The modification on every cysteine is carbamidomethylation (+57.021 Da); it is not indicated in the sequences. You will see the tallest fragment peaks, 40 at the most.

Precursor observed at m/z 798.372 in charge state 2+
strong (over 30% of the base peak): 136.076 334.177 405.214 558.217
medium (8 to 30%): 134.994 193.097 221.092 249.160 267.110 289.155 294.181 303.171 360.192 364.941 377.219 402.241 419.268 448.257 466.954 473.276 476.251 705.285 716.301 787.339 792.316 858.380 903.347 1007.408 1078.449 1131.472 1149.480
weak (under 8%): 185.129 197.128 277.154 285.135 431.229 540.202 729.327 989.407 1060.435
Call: IGYLAASQSFHEGTD (confident)
Backbone bonds with an ion: 7 of 14 | From protein: AP-3 complex subunit delta-1 (AP3D1, O14617) | Protein's organism: Homo sapiens
Ion assignments: Imm-Y = 136.076, int(LA) = 185.129, int(GY-CO) = 193.097, int(GY) = 221.092, int(YL-CO) = 249.160, int(HE) = 267.110, int(YL) = 277.154, int(FH) = 285.135, b3 = 334.177, int(GYLA) = 405.214, y5-H2O = 540.202, y5 = 558.217, y6 = 705.285, y7 = 792.316, y8-NH3 = 903.347, y9-H2O = 989.407, y9 = 1007.408, y10-H2O = 1060.435, y10 = 1078.449, y11-H2O = 1131.472, y11 = 1149.480

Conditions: Sampled organism(s): Homo sapiens. Fragmented using HCD.